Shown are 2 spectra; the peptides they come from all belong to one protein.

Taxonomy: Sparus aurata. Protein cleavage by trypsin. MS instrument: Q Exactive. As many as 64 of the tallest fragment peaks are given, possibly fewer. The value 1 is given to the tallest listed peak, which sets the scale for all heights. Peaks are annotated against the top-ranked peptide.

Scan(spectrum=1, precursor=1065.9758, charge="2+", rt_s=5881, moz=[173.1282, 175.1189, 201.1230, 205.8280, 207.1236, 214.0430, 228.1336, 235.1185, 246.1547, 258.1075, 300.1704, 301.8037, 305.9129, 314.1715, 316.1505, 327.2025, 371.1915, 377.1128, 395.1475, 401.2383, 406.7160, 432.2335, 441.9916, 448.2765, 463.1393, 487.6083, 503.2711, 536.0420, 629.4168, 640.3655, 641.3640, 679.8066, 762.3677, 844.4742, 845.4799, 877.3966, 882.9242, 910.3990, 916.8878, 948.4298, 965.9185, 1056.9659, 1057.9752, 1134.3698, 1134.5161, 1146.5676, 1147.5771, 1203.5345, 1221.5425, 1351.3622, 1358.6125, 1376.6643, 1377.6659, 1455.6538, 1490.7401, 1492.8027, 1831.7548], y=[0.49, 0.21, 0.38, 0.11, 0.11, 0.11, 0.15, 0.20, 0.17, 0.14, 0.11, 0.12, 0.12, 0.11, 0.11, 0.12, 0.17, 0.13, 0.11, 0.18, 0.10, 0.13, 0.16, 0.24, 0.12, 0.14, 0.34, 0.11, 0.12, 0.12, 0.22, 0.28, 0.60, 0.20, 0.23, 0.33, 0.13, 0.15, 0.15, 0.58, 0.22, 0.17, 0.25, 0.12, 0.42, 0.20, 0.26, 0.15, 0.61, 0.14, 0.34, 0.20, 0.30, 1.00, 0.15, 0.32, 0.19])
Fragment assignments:
m/z 175.1189: y1 +R
m/z 246.1547: y2 +A
m/z 432.2335: y3 +W
m/z 503.2711: y4 +A
m/z 762.3677: y6 +C[+57.0215]V
m/z 877.3966: y7 +D
m/z 948.4298: y8 +A
m/z 1134.5161: y9 +W
m/z 1221.5425: y10 +S
m/z 1358.6125: y11 +H
m/z 679.8066: y11 2+
m/z 1455.6538: y12 +P
m/z 1831.7548: y15 +TDC[+57.0215]
m/z 965.9185: y16 2+ +V
m/z 201.1230: b2 +SI
m/z 401.2383: b4 +VT
m/z 910.3990: b8
m/z 1203.5345: y10-H2O
m/z 173.1282: a2
m/z 1056.9659: precursor-H2O 2+
m/z 207.1236: PH-CO internal
m/z 235.1185: PH internal
m/z 316.1505: VTD internal
m/z 377.1128: TDC[+57.0215] internal
m/z 395.1475: C[+57.0215]PH internal
First choice: SIVTDC[+57.0215]PHSWADC[+57.0215]VAWAR
Probability: 0.99
Other contenders: none found
Probably mixed in: VVQELALTEGDEPEGITSIK, 2+, precursor 1064.56. Ions: b3 327.2025, y4 448.2765, b6 640.3655, y8 844.4742

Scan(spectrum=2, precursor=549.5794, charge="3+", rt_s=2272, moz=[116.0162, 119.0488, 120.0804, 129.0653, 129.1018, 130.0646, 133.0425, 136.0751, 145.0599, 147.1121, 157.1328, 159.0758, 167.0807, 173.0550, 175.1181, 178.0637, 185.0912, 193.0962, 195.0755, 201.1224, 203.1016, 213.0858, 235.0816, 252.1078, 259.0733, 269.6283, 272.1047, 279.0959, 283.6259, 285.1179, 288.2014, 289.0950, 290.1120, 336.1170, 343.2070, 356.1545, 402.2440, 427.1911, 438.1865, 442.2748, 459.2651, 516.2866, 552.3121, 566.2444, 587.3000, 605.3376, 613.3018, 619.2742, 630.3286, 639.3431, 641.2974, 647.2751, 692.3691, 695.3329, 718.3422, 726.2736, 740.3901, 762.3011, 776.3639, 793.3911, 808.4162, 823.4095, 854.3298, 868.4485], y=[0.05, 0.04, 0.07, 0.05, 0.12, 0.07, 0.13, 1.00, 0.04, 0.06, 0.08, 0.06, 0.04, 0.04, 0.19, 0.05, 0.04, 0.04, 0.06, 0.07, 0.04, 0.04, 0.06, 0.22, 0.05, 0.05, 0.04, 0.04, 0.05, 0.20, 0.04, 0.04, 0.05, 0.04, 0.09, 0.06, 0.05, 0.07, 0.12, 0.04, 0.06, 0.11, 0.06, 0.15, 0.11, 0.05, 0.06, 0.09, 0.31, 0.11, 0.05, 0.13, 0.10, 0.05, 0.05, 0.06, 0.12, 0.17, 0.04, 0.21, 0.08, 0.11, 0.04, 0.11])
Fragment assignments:
m/z 175.1181: y1 +R
m/z 288.2014: y2 +I
m/z 402.2440: y3 +N
m/z 516.2866: y4 +N
m/z 630.3286: y5 +N
m/z 793.3911: y6 +Y
m/z 252.1078: b2 +NH
m/z 438.1865: b3 +W
m/z 566.2444: b4 +Q
m/z 283.6259: b4 2+
m/z 726.2736: b5 +C[+57.0215]
m/z 854.3298: b6 +Q
m/z 613.3018: y5-NH3
m/z 776.3639: y6-NH3
m/z 235.0816: b2-NH3
m/z 289.0950: QC[+57.0215] internal
m/z 133.0425: imm(C(cam))
m/z 136.0751: imm(Y)
First choice: NHWQC[+57.0215]QYNNNIR
Probability: 0.99
Other contenders: none found
Probably mixed in: DGYDGYAAHE, 2+, precursor 549.21. Ions: b2 173.0550, y2 285.1179, b3 336.1170, y3 356.1545, y4 427.1911, y6 647.2751, y7 762.3011

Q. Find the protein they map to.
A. E1 ubiquitin-activating enzyme (uba1, A0A671UQN0).

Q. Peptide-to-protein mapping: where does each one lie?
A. SIVTDCPHSWADCVAWAR (727-744), NHWQCQYNNNIR (745-756).

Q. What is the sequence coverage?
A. 3% (30 of 1090 residues).